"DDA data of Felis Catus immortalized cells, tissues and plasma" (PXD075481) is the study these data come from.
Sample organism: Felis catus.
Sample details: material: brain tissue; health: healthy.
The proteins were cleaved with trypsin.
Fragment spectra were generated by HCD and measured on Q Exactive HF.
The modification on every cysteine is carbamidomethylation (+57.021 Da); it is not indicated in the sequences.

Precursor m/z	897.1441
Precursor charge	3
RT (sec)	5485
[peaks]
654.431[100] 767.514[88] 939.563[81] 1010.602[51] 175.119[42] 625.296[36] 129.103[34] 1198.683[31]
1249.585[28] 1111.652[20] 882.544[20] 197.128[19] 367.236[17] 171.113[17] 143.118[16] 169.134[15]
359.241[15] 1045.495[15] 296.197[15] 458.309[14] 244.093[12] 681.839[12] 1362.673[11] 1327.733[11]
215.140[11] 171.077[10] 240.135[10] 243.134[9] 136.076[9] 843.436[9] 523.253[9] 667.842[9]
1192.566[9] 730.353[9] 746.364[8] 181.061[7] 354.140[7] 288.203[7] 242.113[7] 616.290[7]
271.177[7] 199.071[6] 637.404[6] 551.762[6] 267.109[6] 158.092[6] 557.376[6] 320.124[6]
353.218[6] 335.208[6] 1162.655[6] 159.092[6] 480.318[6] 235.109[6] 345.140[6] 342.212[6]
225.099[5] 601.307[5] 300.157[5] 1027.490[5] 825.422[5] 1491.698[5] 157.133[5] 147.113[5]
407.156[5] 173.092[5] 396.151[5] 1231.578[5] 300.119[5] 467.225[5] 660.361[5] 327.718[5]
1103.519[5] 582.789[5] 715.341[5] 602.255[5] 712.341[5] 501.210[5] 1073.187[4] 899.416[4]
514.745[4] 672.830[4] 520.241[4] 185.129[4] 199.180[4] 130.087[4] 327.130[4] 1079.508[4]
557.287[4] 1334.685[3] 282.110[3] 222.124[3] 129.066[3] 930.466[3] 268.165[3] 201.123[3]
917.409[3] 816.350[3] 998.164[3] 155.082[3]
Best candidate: KTFSHELSDFGLESTAGDIPVVAIR - high
Modifications: none | Elemental formula: C120H189N31O39 | Monoisotopic mass: 2688.3759 Da | Organism: Felis catus | Neutral mass: 2688.410 Da | Order not shown by the fragments: K1-H5
What each peak is: 175.119 y1+, 288.203 y2+, 359.241 y3+, 458.309 y4+, 557.376 y5+, 654.431 y6+, 327.718 y6++, 767.514 y7+, 882.544 y8+, 939.563 y9+, 1010.602 y10+, 1111.652 y11+, 1198.683 y12+, 1327.733 y13+, 601.307 b5+, 730.353 b6+, 843.436 b7+, 930.466 b8+, 1045.495 b9+, 523.253 b9++, 1192.566 b10+, 1249.585 b11+, 625.296 b11++, 1362.673 b12+, 681.839 b12++, 746.364 b13++, 158.092 y1-NH3+, 271.177 y2-NH3+, 342.212 y3-NH3+, 637.404 y6-NH3+, 712.341 b6-H2O+, 825.422 b7-H2O+, 1027.490 b9-H2O+, 1231.578 b11-H2O+, 616.290 b11-H2O++, 672.830 b12-H2O++, 129.066 internal-AG, 143.118 internal-GL-CO, 155.082 internal-TA-H2O, 157.133 internal-AI-CO, 169.134 internal-PV-CO, 171.113 internal-GL, 173.092 internal-TA, 185.129 internal-AI, 197.128 internal-PV, 201.123 internal-LS, 215.140 internal-EL-CO, 225.099 internal-SH, 235.109 internal-FS, 243.134 internal-EL, 244.093 internal-AGD, 267.109 internal-HE, 296.197 internal-PVV, 300.157 internal-GLE, 320.124 internal-DFG, 345.140 internal-TAGD, 354.140 internal-SHE, 367.236 internal-PVVA, 407.156 internal-SDFG, 467.225 internal-SHEL, 480.318 internal-PVVAI, 501.210 internal-FSHE